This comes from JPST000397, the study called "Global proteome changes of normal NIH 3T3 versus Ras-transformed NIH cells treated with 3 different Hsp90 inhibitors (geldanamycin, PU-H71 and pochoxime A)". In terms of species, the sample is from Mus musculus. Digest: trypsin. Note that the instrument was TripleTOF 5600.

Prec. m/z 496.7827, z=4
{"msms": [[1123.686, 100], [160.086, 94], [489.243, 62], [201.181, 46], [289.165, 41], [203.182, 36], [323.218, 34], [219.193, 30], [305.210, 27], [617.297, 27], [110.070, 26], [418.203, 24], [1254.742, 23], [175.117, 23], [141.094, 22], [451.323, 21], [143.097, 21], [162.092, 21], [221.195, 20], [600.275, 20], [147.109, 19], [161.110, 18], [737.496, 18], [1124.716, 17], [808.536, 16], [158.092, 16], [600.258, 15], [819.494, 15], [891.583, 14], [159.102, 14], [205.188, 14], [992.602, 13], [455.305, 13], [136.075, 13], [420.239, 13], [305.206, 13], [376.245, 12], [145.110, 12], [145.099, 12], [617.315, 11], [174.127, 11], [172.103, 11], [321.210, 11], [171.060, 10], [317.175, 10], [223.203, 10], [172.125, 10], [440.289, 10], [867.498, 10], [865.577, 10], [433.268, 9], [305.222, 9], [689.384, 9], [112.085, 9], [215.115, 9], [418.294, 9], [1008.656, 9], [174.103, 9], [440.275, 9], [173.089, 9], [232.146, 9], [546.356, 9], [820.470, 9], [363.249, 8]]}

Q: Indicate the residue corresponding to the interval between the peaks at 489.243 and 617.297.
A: The residue matching the gap of 128.054 is glutamine (Q), residue mass 128.059.

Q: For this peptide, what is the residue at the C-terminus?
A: It is arginine (R).

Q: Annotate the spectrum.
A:
| m/z | ion |
|---|---|
| 158.092 | y1-NH3 |
| 175.117 | y1 |
| 215.115 | y2-NH3 |
| 289.165 | y3 |
| 305.210 | whole tag |
| 418.203 | y4 |
| 455.305 | b3^2+ |
| 489.243 | y5 |
| 600.275 | y6-NH3 |
| 617.297 | y6 |
| 808.536 | b2 |
| 891.583 | b3-H2O |
| 1008.656 | b4 |
| 1123.686 | b5 |
| 1254.742 | b6 |

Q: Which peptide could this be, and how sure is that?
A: [iTRAQ8plex]-K[iTRAQ8plex]ATVDMLQAEGGR [secure]

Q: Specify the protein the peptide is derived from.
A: Microtubule-actin cross-linking factor 1, isoforms 6/7 (Macf1, Q69ZZ9), residues 1211 to 1223.